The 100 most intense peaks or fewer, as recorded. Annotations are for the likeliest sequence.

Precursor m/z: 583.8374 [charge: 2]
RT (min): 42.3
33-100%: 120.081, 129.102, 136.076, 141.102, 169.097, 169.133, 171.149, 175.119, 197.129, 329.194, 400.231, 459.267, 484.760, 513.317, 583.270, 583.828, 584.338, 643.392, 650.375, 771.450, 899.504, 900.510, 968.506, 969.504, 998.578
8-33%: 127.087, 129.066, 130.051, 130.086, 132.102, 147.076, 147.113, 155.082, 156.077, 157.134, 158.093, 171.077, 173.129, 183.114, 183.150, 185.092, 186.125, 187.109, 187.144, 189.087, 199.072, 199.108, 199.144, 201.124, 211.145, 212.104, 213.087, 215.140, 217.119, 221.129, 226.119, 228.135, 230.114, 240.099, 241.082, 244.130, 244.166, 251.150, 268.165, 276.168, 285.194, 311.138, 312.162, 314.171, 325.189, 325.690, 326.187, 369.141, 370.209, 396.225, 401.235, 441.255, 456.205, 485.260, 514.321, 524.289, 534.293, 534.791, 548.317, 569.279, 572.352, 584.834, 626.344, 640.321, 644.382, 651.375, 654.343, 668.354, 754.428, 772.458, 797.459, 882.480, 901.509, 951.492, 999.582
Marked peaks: 175.119 is y1; 459.267 is y4; 572.352 is y5; 643.392 is y6; 771.450 is y7; 899.504 is y8; 998.578 is y9; 548.317 is y10^2; 169.097 is b2; 268.165 is b3; 396.225 is b4; 524.289 is b5; 158.093 is y1-NH3; 441.255 is y4-H2O; 754.428 is y7-NH3; 882.480 is y8-NH3; 141.102 is a2; 325.189 is internal-PVQ; 370.209 is internal-AIAN; 772.458 is y7+i; 900.510 is y8+i; 901.509 is y8+2i; 999.582 is y9+i
Peptide candidates:
  APVQQAIANVR (very high, 99%)
Molecular formula: C50H87N17O15
Monoisotopic mass: 1165.6568 Da
Precursor error: +3.0 ppm
Bonds covered: 8 of 10
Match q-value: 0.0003
Residues the ladder does not order: A8-V10

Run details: The material is from Sporothrix sp. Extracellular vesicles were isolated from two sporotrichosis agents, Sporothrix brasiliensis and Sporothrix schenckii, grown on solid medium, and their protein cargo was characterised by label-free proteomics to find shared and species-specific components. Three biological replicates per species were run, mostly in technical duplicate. Cleaved with trypsin. Setup: Orbitrap Exploris 480, HCD.